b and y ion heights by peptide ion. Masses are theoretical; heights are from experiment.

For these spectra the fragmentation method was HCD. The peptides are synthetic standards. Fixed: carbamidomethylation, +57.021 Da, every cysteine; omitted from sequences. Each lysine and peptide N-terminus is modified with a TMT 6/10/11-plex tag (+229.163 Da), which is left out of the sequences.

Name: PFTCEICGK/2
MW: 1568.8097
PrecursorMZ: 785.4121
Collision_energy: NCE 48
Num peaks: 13
327.223 21 b1
376.276 77 y1
433.297 77 y2
474.291 100 b2
575.339 70 b3
593.328 85 y3
706.412 26 y4
735.370 44 b4
835.455 8 y5
864.412 48 b5
977.496 7 b6
995.485 8 y6
1096.533 6 y7

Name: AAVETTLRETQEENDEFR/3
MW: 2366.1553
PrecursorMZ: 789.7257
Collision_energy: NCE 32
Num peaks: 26
175.119 36 y1
301.207 18 b1
322.187 100 y2
372.244 14 b2
451.230 71 y3
471.313 14 b3
536.322 22 b8++
600.355 29 b4
600.843 10 b9++
651.367 8 b10++
680.300 19 y5
701.403 10 b5
715.396 12 b11++
726.821 5 y11++
779.917 30 b12++
802.451 12 b6
809.342 19 y6
844.439 39 b13++
884.411 34 y14++
938.385 11 y7
958.974 99 b15++
998.466 8 y16++
1023.495 76 b16++
1033.985 16 y17++
1097.029 19 b17++
1167.491 12 y9

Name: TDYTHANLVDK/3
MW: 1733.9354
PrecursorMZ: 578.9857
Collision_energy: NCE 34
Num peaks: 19
376.276 42 y1
424.211 70 b5++
446.245 19 b2
459.730 44 b6++
491.303 62 y2
513.301 5 y7++
516.751 100 b7++
573.293 49 b8++
590.371 62 y3
609.308 13 b3
622.827 4 b9++
645.356 2 y9++
680.341 3 b10++
703.455 22 y4
710.356 58 b4
817.498 33 y5
847.415 7 b5
888.535 17 y6
918.452 2 b6

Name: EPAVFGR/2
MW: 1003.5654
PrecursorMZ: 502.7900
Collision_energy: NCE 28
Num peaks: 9
175.119 24 y1
232.140 5 y2
359.213 91 b1
478.277 5 y4
527.303 17 b3
626.371 55 b4
646.367 100 y6
773.440 23 b5
830.461 20 b6

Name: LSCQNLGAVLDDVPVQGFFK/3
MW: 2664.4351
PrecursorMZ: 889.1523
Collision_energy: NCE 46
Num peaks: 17
343.254 55 b1
376.276 100 y1
430.286 43 b2
523.344 56 y2
590.317 52 b3
670.413 16 y3
718.376 52 b4
727.434 51 y4
832.418 97 b5
855.493 15 y5
917.519 14 y15++
945.503 18 b6
954.561 6 y6
1002.524 41 b7
1051.614 20 y7
1073.561 36 b8
1172.630 5 b9

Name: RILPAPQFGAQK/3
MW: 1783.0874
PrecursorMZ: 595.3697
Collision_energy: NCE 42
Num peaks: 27
193.639 19 b1++
250.181 7 b2++
252.671 3 y2++
306.723 32 b3++
355.250 47 b4++
376.276 84 y1
386.271 31 b1
390.768 56 b5++
439.295 51 b6++
499.355 12 b2
503.324 72 b7++
504.334 56 y2
575.371 32 y3
576.858 6 b8++
605.369 14 b9++
612.439 27 b3
632.393 100 y4
640.887 2 b10++
709.492 12 b4
779.461 62 y5
780.529 55 b5
877.582 2 b6
907.520 9 y6
1004.573 9 y7
1005.641 14 b7
1075.610 2 y8
1280.768 2 b10

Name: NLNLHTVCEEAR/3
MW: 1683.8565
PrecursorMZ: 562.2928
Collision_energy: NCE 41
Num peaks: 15
175.119 25 y1
246.156 25 y2
344.213 26 b1
375.199 9 y3
411.245 6 b5++
457.297 31 b2
461.769 6 b6++
504.241 6 y4
571.340 100 b3
664.272 22 y5
684.424 44 b4
763.340 22 y6
821.483 2 b5
864.388 34 y7
1001.447 5 y8